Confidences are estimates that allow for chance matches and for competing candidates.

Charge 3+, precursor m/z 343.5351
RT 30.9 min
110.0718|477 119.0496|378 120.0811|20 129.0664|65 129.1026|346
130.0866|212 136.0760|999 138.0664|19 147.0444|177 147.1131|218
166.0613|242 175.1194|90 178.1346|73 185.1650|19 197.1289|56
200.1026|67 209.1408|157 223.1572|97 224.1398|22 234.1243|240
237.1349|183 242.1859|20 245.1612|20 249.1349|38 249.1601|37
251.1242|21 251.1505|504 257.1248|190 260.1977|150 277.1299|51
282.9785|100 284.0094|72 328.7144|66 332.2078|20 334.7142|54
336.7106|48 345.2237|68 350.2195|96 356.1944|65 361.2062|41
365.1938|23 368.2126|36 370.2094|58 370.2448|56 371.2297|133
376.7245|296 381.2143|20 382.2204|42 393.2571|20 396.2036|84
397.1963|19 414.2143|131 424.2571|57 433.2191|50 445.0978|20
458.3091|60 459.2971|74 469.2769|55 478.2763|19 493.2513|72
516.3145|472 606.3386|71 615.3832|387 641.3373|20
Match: YIHVGAQLK 0.99
Modified residues: none | Calculated monoisotopic mass: 1027.5815 Da | Bond coverage: 7 of 8 | Source protein: Unconventional myosin-Id (MYO1D, O94832) | Location: 230-238 | Measured neutral mass: 1027.583 Da
Ion assignments:
immonium H 110.0718
internal-GA 129.0664
y(1)-H2O 129.1026
y(1)-NH3 130.0866
immonium Y 136.0760
y(1) 147.1131
internal-AQ 200.1026
internal-HV-CO 209.1408
internal-IH-CO 223.1572
internal-HV 237.1349
y(2)-H2O 242.1859
a(2) 249.1601
internal-IH 251.1505
internal-GAQ 257.1248
y(2) 260.1977
internal-IHV 350.2195
internal-VGAQ 356.1944
internal-HVGA 365.1938
y(7)-NH3²⁺ 368.2126
internal-GAQL 370.2094
y(3)-H2O 370.2448
y(3)-NH3 371.2297
y(7)²⁺ 376.7245
b(3)-H2O 396.2036
b(3) 414.2143
y(4) 459.2971
y(5) 516.3145
y(6) 615.3832
b(6) 641.3373

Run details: The sample analysed here came from Homo sapiens. Peptide fragmentation: HCD.